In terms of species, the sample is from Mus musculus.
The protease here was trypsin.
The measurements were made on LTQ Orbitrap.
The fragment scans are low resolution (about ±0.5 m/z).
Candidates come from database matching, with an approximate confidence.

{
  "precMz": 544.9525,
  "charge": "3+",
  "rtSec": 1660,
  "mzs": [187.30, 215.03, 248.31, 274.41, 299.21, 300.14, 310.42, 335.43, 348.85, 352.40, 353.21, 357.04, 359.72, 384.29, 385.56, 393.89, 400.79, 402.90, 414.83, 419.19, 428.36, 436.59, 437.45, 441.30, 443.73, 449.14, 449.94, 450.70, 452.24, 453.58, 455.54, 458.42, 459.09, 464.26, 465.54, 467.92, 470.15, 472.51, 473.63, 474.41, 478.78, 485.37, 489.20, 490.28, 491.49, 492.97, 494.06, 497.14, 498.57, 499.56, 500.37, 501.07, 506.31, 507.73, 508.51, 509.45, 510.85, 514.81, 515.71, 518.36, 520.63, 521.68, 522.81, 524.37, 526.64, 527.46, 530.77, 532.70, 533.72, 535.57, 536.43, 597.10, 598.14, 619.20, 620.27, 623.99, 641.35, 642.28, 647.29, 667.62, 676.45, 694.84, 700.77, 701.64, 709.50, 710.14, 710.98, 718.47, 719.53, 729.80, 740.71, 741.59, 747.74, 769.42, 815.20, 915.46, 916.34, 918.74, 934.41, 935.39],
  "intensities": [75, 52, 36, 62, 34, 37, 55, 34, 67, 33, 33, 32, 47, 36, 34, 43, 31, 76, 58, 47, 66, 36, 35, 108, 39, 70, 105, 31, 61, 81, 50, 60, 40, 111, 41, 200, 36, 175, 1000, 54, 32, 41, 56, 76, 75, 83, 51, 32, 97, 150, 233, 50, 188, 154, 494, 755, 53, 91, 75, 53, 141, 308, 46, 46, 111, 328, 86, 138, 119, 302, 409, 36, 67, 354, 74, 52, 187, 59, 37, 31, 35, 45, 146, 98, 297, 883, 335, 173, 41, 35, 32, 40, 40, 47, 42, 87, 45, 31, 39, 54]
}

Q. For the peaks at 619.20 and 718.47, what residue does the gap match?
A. Measured gap 99.27 versus residue mass 99.07: a match to valine (V).

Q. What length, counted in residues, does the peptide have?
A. 14 residues in total.

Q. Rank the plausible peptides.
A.
#1 TIHSYQGQVISHEK(+6)	0.99

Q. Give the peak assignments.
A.
419.19	y_3+
473.63	y_12+++
506.31	y_4+
619.20	y_5+
620.27	y_5+ iso1
641.35	y_11++
710.14	y_12++
718.47	y_6+
719.53	y_6+ iso1
915.46	b_8+
916.34	b_8+ iso1

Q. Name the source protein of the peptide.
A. Melanoma inhibitory activity protein 2 (Mia2, Q91ZV0), residues 1040 to 1053.

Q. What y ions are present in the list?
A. y3, y4, y5, y6, y11 and y12.

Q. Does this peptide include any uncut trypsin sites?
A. None were missed.